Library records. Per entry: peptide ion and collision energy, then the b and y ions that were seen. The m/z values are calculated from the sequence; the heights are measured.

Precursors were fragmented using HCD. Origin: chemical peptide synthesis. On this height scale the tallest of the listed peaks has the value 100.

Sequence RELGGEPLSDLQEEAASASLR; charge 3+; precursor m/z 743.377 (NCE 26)
175.1190	7	y1
286.1510	3	b2
288.2030	7	y2
370.1903	22	b7++
375.2350	25	y3
399.2350	6	b3
426.7323	10	b8++
446.2722	27	y4
456.2565	4	b4
467.2354	2	y9++
470.2484	7	b9++
513.2780	4	b5
527.7618	26	b10++
531.2647	8	y10++
533.3042	68	y5
584.3038	20	b11++
587.8068	3	y11++
604.3413	75	y6
642.3206	100	b6
645.3203	1	y12++
648.3331	17	b12++
675.3784	72	y7
688.8362	1	y13++
712.8544	32	b13++
739.3734	3	b7
777.3757	24	b14++
793.9047	11	y15++
804.4210	70	y8
812.8943	20	b15++
848.4128	9	b16++
852.4574	34	b8
891.9288	3	b17++
915.4474	8	y18++
933.4636	79	y9
939.4894	16	b9
1027.5055	2	b20++
1036.5107	2	y20++
1054.5164	70	b10
1061.5222	42	y10
1167.6005	32	b11
1174.6062	4	y11
1289.6332	4	y12
1295.6591	14	b12
1376.6652	6	y13
1424.7015	3	b13
1553.7441	1	b14

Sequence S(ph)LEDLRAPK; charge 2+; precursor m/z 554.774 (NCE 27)
147.1128	4	y1
244.1656	43	y2
281.0897	10	b2
292.6976	6	y5++
315.2027	19	y3
350.2110	13	y6++
410.1323	10	b3
414.7323	59	y7++
471.2744	68	y8++
525.1592	6	b4
584.3879	63	y5
699.4148	100	y6
794.3444	7	b6
828.4574	75	y7
865.3815	21	b7
941.5414	5	y8

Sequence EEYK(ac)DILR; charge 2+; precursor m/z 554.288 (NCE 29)
175.1190	22	y1
259.0925	12	b2
288.2030	34	y2
343.7134	13	y5++
401.2871	24	y3
425.2451	57	y6++
516.3140	100	y4
686.4196	56	y5
849.4829	51	y6
978.5255	2	y7

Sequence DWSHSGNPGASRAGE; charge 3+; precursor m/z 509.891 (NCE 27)
148.0604	8	y1
205.0819	2	y2
295.6483	1	y6++
302.1135	5	b2
372.6854	100	y8++
392.6541	6	b7++
432.2201	3	y4
441.1805	3	b8++
469.6912	18	b9++
519.2521	32	y5
526.2045	2	b4
590.2892	36	y6
613.2365	2	b5
613.7791	11	y13++
626.7763	2	b12++
647.3107	37	y7
662.2949	1	b13++
670.2579	3	b6
690.8056	1	b14++
744.3635	14	y8
784.3009	44	b7
938.3751	2	b9

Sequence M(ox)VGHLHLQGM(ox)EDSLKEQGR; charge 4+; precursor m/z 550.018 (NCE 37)
175.1190	10	y1
232.1404	14	y2
247.1111	9	b2
277.6414	4	b5++
309.1719	27	y5++
346.1709	7	b6++
360.1990	41	y3
365.7140	7	y6++
409.2299	28	y7++
441.1915	5	b4
466.7434	13	y8++
489.2416	100	y4
495.2529	6	b9++
531.2647	8	y9++
548.5984	4	y14+++
554.2755	11	b5
568.7706	4	b10++
586.2931	3	y15+++
604.7824	5	y10++
613.2906	1	b16+++
617.3365	74	y5
631.9794	2	y16+++
633.2932	16	y11++
650.9865	8	y17+++
684.0093	1	y18+++
690.8054	3	b12++
691.3344	11	b6
697.3224	4	y12++
730.4206	12	y6
734.3214	1	b13++
753.8645	6	y13++
804.4185	3	b7
817.4526	19	y7
822.3939	7	y14++
932.4796	12	y8
1061.5222	8	y9
1265.5791	2	y11

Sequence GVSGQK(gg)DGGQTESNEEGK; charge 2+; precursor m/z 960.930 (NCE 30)
147.1128	6	y1
157.0972	6	b2
204.1343	36	y2
333.1768	26	y3
429.2092	11	b5
462.2195	16	y4
576.2624	14	y5
663.2944	56	y6
671.3471	28	b6
746.8292	14	y13++
786.3741	28	b7
792.3370	18	y7
839.3691	32	y15++
882.8852	100	y16++
893.3847	43	y8
932.4194	12	y17++
1021.4432	9	y9
1028.4756	16	b10
1078.4647	17	y10
1129.5232	8	b11
1135.4862	54	y11
1250.5132	62	y12
1258.5658	14	b12
1492.6510	21	y13

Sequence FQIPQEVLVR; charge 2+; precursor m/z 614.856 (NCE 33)
175.1190	3	y1
274.1874	1	y2
276.1343	83	b2
387.2714	1	y3
389.2183	6	b3
420.7505	19	y7++
477.2926	4	y8++
486.3398	3	y4
615.3824	3	y5
743.4410	3	y6
840.4938	100	y7
953.5778	19	y8

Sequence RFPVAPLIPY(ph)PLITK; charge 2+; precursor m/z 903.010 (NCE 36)
147.1128	14	y1
248.1605	33	y2
304.1768	4	b2
361.2445	10	y3
391.2396	1	b7++
447.7816	4	b8++
500.2980	9	b4
571.3813	14	y5
781.4719	22	b7
894.5560	100	b8
911.4638	15	y7
1024.5479	2	y8
1234.6384	18	b10
1444.7753	5	b12
1557.8593	7	b13

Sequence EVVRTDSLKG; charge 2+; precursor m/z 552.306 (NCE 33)
204.1343	39	y2
229.1183	7	b2
404.2504	5	y4
484.2878	5	b4
700.3624	30	b6
776.4261	5	y7
787.3945	51	b7
875.4945	10	y8
900.4785	100	b8

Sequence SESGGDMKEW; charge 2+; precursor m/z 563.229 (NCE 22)
205.0972	21	y1
217.0819	82	b2
304.1139	15	b3
334.1397	4	y2
361.1354	3	b4
418.1569	1	b5
455.1922	27	y8++
461.1846	2	b9++
462.2347	7	y3
519.7135	3	y9++
533.1838	4	b6
593.2752	9	y4
664.2243	3	b7
708.3021	5	y5
765.3236	11	y6
792.3193	4	b8
822.3451	25	y7
909.3771	100	y8
921.3618	23	b9